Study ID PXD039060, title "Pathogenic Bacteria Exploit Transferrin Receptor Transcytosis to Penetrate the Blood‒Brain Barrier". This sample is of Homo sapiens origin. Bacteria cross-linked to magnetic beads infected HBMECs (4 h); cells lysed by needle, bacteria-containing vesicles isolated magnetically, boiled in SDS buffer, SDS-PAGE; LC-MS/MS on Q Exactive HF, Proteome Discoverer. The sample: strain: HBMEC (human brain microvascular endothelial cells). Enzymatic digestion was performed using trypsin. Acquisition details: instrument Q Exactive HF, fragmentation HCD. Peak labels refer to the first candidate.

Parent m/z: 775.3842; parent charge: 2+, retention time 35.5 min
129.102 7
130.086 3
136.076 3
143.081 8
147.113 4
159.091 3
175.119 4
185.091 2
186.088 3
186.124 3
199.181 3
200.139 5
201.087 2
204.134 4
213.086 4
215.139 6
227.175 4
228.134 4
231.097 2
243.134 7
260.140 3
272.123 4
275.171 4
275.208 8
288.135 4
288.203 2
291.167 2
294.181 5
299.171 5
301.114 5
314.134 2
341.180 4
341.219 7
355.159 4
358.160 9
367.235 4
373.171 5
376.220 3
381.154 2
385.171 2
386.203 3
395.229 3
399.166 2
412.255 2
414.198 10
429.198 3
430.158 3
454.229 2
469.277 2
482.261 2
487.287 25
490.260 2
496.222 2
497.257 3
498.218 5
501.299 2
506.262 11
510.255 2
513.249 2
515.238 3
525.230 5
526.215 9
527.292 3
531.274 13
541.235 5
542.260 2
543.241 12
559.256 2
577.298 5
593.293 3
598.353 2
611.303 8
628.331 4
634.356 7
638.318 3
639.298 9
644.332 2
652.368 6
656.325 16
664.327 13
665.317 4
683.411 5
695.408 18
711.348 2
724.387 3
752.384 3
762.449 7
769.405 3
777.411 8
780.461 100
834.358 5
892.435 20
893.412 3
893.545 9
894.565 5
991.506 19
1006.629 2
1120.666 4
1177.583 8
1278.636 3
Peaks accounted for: y1 +K = 147.113 | y2 +G = 204.134 | y3 +A = 275.171 | y4 +T = 376.220 | y5 +N = 490.260 | y6 +S = 577.298 | y7 +S = 664.327 | y8 +I = 777.411 | y9 +D = 892.435 | y10 +V = 991.506 | y11 +W = 1177.583 | y12 +T = 1278.636 | b2 +AA = 143.081 | b3 +E = 272.123 | b4 +T = 373.171 | b5 +W = 559.256 | y1-H2O = 129.102 | y1-NH3 = 130.086 | y2-H2O = 186.124 | b4-H2O = 355.159 | b5-H2O = 541.235 | imm(W) = 159.091
Best candidate: AAETWVDISSNTAGK
Reliability: 0.99
PTMs: none
Formula: C66H104N18O25
Matched intensity: 22%
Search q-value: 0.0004
Protein match: Neutral alpha-glucosidase AB (GANAB, Q14697)
Protein positions: 318-332
Observed mass: 1548.754 Da